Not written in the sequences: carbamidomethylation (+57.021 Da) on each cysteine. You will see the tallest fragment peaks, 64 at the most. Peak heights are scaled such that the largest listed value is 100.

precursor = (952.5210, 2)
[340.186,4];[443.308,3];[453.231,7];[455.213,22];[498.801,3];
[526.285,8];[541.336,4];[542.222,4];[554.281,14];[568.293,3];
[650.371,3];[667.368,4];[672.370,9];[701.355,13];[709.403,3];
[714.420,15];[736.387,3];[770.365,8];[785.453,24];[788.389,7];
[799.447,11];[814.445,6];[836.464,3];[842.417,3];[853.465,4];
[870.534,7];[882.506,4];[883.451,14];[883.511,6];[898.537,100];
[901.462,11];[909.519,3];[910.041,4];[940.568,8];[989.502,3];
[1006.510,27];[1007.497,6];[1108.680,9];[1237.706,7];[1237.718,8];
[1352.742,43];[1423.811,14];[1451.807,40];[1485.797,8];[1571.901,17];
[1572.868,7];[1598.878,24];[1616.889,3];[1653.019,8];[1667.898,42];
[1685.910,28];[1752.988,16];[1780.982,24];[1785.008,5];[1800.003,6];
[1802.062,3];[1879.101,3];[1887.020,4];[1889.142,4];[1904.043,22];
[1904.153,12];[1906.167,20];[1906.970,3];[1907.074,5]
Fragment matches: y4 at 453.231, y9 at 1006.510, b6 at 672.370, b7 +L at 785.453, b8 +L at 898.537, b10 +PI at 1108.680, b11 +E at 1237.718, b12 +D at 1352.742, b13 +V at 1451.807, b14 +F at 1598.878, b15 +S at 1685.910, b15-H2O at 1667.898, b16-H2O at 1780.982, a13 at 1423.811, prec at 1904.043, PIE internal at 340.186, PIED internal at 455.213, PIEDV internal at 554.281
Interpretation: AIDKPFLLPIEDVFSIS
Chance of being right: 0.99
PTMs: none; Chemical formula: C91H142N18O26; Cleavages seen: 9 of 16; Precursor neutral mass: 1903.027 Da

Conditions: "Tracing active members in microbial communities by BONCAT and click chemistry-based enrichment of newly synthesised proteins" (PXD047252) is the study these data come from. The study covers Saccharomyces cerevisiae and Escherichia coli str. K-12 substr. W3110. Digestion enzyme: trypsin. Spectrometer: Bruker Daltonics timsTOF series.